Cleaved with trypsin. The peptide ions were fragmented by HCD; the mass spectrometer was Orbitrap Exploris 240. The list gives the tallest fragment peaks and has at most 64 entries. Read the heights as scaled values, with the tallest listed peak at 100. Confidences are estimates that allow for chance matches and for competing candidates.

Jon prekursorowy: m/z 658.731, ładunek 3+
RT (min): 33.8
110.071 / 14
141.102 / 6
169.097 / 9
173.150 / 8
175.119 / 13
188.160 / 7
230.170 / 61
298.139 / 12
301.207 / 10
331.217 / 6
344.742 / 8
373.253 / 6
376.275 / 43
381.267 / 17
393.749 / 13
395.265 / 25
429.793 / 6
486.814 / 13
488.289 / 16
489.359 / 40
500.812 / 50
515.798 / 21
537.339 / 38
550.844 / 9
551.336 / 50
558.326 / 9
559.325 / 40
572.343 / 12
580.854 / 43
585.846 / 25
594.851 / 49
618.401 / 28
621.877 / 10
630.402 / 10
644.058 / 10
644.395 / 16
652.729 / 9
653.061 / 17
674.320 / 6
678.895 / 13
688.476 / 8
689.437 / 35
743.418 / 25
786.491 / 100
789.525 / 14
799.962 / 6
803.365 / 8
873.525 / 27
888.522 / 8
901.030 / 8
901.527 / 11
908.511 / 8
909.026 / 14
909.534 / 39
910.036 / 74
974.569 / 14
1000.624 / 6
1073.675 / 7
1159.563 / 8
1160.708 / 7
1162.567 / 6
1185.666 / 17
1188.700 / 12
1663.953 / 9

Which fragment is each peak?
ion	m/z
y1 +K(+229.16)	376.275
y2 +L	489.359
y3 +E	618.401
y4 +A	689.437
y5 +P	786.491
y5^2	393.749
y6 +S	873.525
y7 +T	974.569
y9 +PN	1185.666
b1 +(+229.16)-T	331.217
b2 +K(+229.16)	688.476
b2^2	344.742
b3 +T	789.525
b3^2	395.265
b5 +PN	1000.624
b5^2	500.812
b6^2 +T	551.336
b7 +S	1188.700
b7^2	594.851
b9^2 +PA	678.895
b10^2 +E	743.418
b11^2 +L	799.962
b7-18^2	585.846
a7	1160.708
precursor-18^3	652.729
precursor-17^3	653.061
int. PA-28	141.102
int. PA	169.097
int. PAE	298.139
cleaved tag	230.170

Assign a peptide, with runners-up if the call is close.
(+229.16)-TK(+229.16)TPNTSPAELK(+229.16) (0.99)

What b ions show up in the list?
b1, b2, b3, b5, b6, b7, b9, b10 and b11.

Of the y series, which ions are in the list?
y1, y2, y3, y4, y5, y6, y7 and y9.

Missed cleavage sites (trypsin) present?
1, on the C-terminal side of K2.

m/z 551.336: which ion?
m/z 551.336 corresponds to b6^2, i.e. the first 6 residues (TKTPNT), charge 2+.